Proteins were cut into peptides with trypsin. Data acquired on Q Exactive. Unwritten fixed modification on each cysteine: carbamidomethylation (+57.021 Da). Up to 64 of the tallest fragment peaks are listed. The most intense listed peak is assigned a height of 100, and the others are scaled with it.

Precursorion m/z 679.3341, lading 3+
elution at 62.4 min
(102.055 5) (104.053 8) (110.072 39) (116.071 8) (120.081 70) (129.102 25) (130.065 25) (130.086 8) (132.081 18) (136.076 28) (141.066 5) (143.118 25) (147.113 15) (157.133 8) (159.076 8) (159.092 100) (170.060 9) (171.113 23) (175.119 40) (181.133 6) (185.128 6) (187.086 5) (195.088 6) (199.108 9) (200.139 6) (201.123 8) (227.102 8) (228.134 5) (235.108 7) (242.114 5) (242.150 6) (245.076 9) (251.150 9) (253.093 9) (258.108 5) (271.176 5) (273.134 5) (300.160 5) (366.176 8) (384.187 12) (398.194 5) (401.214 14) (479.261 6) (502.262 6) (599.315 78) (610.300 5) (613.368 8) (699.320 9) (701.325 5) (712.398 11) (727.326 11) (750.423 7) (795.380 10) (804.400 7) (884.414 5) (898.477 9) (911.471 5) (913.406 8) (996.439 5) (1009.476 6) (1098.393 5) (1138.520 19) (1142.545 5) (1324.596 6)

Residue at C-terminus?
Arginine (R).

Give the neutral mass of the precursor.
Multiplying (m/z − 1.00728) by 3 gives a neutral mass of 2034.980 Da.

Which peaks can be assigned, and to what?
y1: 175.119
y3: 401.214
y4: 502.262
y5: 599.315
y5++: 300.160
y6: 712.398
y7: 898.477
y9: 1142.545
b2: 251.150
b3: 366.176
b4: 479.261
b5: 610.300
b7: 795.380
b7++: 398.194
b9: 1009.476
b10: 1138.520
b11: 1324.596
y3-NH3: 384.187
y15-H2O++: 884.414
AV-CO internal: 143.118
AV internal: 171.113
PT internal: 199.108
PE internal: 227.102
DE internal: 245.076
HD internal: 253.093
E immonium: 102.055
M immonium: 104.053
H immonium: 110.072
W immonium: 159.092

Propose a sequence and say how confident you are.
IHDLMNAVDEWIPTPER (99%)